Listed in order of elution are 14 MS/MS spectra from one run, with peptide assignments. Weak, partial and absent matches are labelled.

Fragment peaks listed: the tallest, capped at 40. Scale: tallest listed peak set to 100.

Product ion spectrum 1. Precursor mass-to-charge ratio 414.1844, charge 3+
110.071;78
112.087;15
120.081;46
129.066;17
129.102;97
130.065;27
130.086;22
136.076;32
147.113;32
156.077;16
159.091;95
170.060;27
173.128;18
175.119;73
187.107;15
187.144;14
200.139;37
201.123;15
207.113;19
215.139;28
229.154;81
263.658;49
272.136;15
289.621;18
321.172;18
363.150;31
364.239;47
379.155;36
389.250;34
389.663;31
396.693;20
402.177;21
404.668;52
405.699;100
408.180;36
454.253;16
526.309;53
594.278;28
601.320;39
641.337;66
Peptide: RDYIDHVER with a calcium ion in place of two protons (+37.947 Da); the site is not settled
Confidence: 0.25
Peak annotations:
imm(H) 110.071
imm(R-NH3) 112.087
imm(Y) 136.076
y1 175.119
b2 272.136
y4++ 289.621
precursor-H2O+++ 408.180

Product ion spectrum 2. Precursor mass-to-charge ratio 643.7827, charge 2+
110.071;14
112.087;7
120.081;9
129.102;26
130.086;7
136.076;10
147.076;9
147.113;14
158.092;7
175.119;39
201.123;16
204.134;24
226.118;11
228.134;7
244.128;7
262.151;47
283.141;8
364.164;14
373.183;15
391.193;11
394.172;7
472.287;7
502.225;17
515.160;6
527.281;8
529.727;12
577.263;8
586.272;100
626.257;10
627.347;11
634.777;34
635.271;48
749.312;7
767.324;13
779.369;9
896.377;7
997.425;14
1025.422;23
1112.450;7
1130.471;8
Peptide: DLQEMKEESR and a sodium ion in place of a proton (+21.982 Da), position not fixed by the fragments
Confidence: 0.90
Peak annotations:
imm(R-NH3) 112.087
y1-NH3 158.092
y1 175.119
a2 201.123
y2 262.151
y3-H2O 373.183
y3 391.193
y4-H2O 502.225
y8++ 529.727
y9-H2O++ 577.263
y9++ 586.272
precursor-H2O++ 634.777
precursor-NH3++ 635.271
y6 779.369
b7 896.377
a8 997.425
b8 1025.422
b9 1112.450

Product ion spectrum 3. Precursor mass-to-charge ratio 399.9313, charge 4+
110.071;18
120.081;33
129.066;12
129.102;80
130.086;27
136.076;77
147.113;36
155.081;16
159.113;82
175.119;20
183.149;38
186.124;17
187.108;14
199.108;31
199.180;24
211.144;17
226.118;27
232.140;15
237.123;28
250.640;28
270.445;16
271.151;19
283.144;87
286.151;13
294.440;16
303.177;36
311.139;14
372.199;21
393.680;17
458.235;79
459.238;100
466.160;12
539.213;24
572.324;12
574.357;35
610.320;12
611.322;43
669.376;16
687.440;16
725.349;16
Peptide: unidentified

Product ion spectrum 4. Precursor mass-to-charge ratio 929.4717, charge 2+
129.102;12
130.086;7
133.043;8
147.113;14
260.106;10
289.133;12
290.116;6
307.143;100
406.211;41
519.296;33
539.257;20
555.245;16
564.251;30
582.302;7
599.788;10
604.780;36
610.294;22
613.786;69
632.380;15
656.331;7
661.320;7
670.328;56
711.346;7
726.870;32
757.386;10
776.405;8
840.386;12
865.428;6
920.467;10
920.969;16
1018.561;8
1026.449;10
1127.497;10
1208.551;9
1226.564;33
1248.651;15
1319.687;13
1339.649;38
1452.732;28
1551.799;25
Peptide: KSEH[Carbamidomethyl]ATEGETVILVC[Carbamidomethyl]K
Confidence: 0.75
Peak annotations:
y1-H2O 129.102
y1-NH3 130.086
imm(C(cam)) 133.043
y1 147.113
int VC[Carbamidomethyl] 260.106
y2-H2O 289.133
y2-NH3 290.116
y2 307.143
y3 406.211
y4 519.296
b4 539.257
b10-H2O++ 555.245
b10++ 564.251
a5 582.302
b11-H2O++ 604.780
b5 610.294
b11++ 613.786
y5 632.380
b12-H2O++ 661.320
b12++ 670.328
b6 711.346
b13++ 726.870
y13++ 757.386
b14++ 776.405
b7 840.386
y15++ 865.428
precursor-H2O++ 920.467
precursor-H2O++ iso1 920.969
y9 1018.561
b9 1026.449
b10 1127.497
b11-H2O 1208.551
b11 1226.564
y11 1248.651
y12 1319.687
b12 1339.649
b13 1452.732
b14 1551.799

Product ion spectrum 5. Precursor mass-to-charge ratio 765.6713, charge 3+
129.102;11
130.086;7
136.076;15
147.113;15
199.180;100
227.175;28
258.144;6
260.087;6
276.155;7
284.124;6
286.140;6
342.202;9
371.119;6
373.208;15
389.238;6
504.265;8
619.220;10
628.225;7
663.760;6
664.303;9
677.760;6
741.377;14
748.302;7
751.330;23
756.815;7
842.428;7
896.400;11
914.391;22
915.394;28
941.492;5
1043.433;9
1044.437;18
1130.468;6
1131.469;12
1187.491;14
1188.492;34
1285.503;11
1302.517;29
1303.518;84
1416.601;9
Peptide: YGPGEPSPDSETVVTPEAAPEK with a calcium ion in place of two protons (+37.947 Da) (unlocalised)
Confidence: 0.40
Peak annotations:
y1-H2O 129.102
y1-NH3 130.086
imm(Y) 136.076
y1 147.113
y5++ 258.144
y2 276.155
y3 373.208
y7 741.377
y8 842.428
y17++ 896.400
y9 941.492

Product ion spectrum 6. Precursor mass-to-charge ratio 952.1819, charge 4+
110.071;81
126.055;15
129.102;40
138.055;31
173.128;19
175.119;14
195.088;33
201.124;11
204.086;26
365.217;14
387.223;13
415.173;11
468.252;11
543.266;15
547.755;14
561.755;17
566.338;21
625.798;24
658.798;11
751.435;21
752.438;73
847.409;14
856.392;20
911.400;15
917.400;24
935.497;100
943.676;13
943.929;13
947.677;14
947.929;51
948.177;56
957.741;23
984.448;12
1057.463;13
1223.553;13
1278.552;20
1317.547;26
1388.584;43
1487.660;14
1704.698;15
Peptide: HGGYKPTDEHKTDLNPDNLQGGDDLDPNYVLSSR with a potassium ion in place of a proton (+37.956 Da) (unlocalised)
Confidence: 0.40
Peak annotations:
imm(H) 110.071
int LS-CO 173.128
y1 175.119
b2 195.088
int LS 201.124
int VLSS 387.223
b4 415.173
y8++ 468.252
b5 543.266
b10++ 561.755
b11++ 625.798
y11++ 658.798
b15++ 847.409
b8 856.392
y8 935.497
precursor-H2O++++ 947.677
precursor-NH3++++ 947.929
precursor-NH3++++ iso1 948.177
b26+++ 957.741
y33+++ 1223.553
y23++ 1278.552

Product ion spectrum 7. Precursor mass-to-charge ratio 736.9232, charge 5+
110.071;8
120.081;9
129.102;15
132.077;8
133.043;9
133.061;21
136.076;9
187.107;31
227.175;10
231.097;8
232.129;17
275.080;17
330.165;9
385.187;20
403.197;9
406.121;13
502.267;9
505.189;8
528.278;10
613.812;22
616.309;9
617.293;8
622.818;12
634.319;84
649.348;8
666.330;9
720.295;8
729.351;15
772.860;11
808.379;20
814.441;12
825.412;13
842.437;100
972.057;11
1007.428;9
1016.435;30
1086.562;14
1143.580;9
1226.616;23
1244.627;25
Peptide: NC[Carbamidomethyl]MVTTLC[Carbamidomethyl]C[Carbamidomethyl]GKNPLGDDEASTTVSKTETSQVAPA plus a calcium ion in place of two protons (+37.947 Da), site not determined
Confidence: 0.40
Peak annotations:
imm(C(cam)) 133.043
y2 187.107
b2 275.080
b3 406.121
b4 505.189
b12++ 720.295
y15++ 772.860
y16++ 808.379
y20-H2O++ 1007.428
y20++ 1016.435

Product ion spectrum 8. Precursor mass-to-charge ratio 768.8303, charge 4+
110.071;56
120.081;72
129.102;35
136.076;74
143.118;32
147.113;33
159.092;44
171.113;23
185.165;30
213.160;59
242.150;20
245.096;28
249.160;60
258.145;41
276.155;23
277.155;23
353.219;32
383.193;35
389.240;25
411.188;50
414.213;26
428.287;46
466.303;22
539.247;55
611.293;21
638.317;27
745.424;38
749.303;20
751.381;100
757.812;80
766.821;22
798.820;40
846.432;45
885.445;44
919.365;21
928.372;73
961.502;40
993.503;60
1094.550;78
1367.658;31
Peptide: YLHTALEGM[Oxidation]ANPEDPEC[Carbamidomethyl]ESEGWLLEK + a potassium ion in place of a proton (+37.956 Da) (site open)
Confidence: 0.40
Peak annotations:
imm(H) 110.071
y1-H2O 129.102
imm(Y) 136.076
y1 147.113
imm(W) 159.092
a2 249.160
y2-H2O 258.145
y2 276.155
b2 277.155
y3 389.240
b3 414.213
y6 745.424
y12-NH3++ 749.303
y12++ 757.812
b8 885.445
y15-H2O++ 919.365
y15++ 928.372
y8 961.502

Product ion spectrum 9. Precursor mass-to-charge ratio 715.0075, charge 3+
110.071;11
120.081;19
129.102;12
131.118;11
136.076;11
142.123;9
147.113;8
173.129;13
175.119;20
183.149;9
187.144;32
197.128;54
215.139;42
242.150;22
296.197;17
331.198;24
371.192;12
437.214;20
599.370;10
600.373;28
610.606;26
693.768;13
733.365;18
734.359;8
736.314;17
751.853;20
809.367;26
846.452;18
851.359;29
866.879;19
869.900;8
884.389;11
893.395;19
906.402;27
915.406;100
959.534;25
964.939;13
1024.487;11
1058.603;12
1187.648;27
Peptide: LTVPDDTAANC[Carbamidomethyl]IYLNIPSK and a calcium ion in place of two protons (+37.947 Da), position not fixed by the fragments
Confidence: 0.40
Peak annotations:
y1-H2O 129.102
imm(Y) 136.076
y1 147.113
a2 187.144
b2-H2O 197.128
b2 215.139
b3-H2O 296.197
y3 331.198
y16+++ 610.606
y14++ 809.367
y15++ 866.879
y16-H2O++ 906.402
y16++ 915.406
y17++ 964.939

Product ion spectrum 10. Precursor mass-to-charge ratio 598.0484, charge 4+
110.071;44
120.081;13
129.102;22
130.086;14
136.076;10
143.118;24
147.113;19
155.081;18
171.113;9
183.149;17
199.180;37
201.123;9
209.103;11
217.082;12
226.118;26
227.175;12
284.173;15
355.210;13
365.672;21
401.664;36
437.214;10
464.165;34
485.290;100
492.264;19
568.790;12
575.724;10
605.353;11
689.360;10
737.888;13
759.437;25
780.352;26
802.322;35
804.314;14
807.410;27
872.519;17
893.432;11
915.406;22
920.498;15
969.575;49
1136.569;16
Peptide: AVEHLDDLPGALSELSDLHAHK + a sodium ion in place of a proton (+21.982 Da) (site open)
Confidence: 0.90
Peak annotations:
imm(H) 110.071
y1-H2O 129.102
y1-NH3 130.086
a2 143.118
y1 147.113
int PG 155.081
b2 171.113
int LS 201.123
int HA 209.103
int SE 217.082
int PGA 226.118
y2 284.173
y3 355.210
b7++ 401.664
b4 437.214
y4 492.264
y10++ 568.790
y5 605.353
y13++ 689.360
y14++ 737.888
b7 802.322
y7 807.410
b8 915.406
y8 920.498
y10 1136.569

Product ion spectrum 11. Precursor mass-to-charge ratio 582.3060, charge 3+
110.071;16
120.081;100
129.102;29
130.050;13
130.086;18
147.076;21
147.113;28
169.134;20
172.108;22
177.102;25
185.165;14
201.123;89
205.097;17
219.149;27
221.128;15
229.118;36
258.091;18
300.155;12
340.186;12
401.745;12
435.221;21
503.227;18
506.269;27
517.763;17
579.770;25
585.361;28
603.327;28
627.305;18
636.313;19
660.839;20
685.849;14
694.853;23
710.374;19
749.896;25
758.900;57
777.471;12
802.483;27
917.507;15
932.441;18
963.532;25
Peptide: VEPVDGVVLVDPELVK and a calcium ion in place of two protons (+37.947 Da), position not fixed by the fragments
Confidence: 0.40
Peak annotations:
y1-H2O 129.102
y1-NH3 130.086
y1 147.113
a2 201.123
b2 229.118
y14+++ 506.269
y11++ 603.327
y12++ 660.839
y13++ 710.374
y14-H2O++ 749.896
y14++ 758.900

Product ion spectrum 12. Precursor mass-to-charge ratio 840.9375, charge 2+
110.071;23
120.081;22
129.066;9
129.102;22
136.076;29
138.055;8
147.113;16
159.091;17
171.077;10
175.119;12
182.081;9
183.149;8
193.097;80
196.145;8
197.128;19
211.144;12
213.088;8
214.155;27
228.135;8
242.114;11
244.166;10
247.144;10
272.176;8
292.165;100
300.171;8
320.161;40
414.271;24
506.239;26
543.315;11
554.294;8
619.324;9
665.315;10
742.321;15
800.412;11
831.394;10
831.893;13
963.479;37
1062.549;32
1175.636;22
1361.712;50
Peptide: [Carbamidomethyl]-YVWLVYEQEGPLK
Confidence: 0.60
Peak annotations:
y1-H2O 129.102
imm(Y) 136.076
y1 147.113
imm(W) 159.091
int PL-CO 183.149
a1 193.097
int PL 211.144
int WL-CO 272.176
a2 292.165
int WL 300.171
b2 320.161
y4 414.271
b3 506.239
y5 543.315
b4 619.324
y7 800.412
y8 963.479
y9 1062.549
y10 1175.636
y11 1361.712

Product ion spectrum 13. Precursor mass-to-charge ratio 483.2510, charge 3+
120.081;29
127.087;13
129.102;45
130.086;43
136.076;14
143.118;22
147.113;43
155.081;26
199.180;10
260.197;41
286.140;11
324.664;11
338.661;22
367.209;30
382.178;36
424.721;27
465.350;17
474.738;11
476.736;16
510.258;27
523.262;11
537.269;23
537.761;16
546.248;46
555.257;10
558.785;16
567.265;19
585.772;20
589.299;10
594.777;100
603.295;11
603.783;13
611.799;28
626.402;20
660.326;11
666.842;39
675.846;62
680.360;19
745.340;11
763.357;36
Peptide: PGIVELPSLEDLK plus a calcium ion in place of two protons (+37.947 Da), site not determined
Confidence: 0.40
Competing matches: KSLEAM[Oxidation]KSHC[Carbamidomethyl]LK (0.10)
Different peptides fit this precursor.
Peak annotations (best match):
a2 127.087
y1-H2O 129.102
y1-NH3 130.086
y1 147.113
b2 155.081
y2 260.197
y8++ 476.736
y12-H2O++ 666.842
y12++ 675.846

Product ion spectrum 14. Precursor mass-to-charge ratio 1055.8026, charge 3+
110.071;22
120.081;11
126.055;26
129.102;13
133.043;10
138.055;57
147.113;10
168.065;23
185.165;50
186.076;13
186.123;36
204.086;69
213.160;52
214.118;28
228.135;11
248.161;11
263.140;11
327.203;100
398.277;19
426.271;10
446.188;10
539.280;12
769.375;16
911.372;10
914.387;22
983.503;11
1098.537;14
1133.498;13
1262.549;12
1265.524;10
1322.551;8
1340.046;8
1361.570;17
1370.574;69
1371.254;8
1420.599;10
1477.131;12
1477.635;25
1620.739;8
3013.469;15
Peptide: IVNVPNTEEDEHFC[Carbamidomethyl]DFVDTLTEYQTK and a sodium ion in place of a proton (+21.982 Da), position not fixed by the fragments
Confidence: 0.40
Peak annotations:
imm(H) 110.071
imm(F) 120.081
y1-H2O 129.102
imm(C(cam)) 133.043
y1 147.113
a2 185.165
int VN-CO 186.123
b2 213.160
int VN 214.118
y2 248.161
b3 327.203
a4 398.277
b4 426.271
y4 539.280
y6 769.375
b15++ 911.372
y8 983.503
y9 1098.537
b10 1133.498
b11 1262.549
y22-H2O++ 1361.570
y22++ 1370.574
y24++ 1477.131
y24++ iso1 1477.635

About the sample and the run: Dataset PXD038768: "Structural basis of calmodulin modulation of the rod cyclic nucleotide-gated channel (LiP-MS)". This one is from Bos taurus. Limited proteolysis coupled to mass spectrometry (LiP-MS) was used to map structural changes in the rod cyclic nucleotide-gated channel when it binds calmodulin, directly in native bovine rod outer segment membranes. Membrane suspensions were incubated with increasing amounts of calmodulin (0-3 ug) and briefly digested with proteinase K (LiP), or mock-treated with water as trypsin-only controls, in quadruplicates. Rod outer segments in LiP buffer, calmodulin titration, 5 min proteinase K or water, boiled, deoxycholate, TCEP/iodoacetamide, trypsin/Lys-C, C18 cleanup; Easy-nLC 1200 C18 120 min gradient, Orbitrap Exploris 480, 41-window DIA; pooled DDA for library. Sample details: material: rod outer segment membranes. The sample was digested using trypsin. Acquisition: HCD on Orbitrap Exploris 480.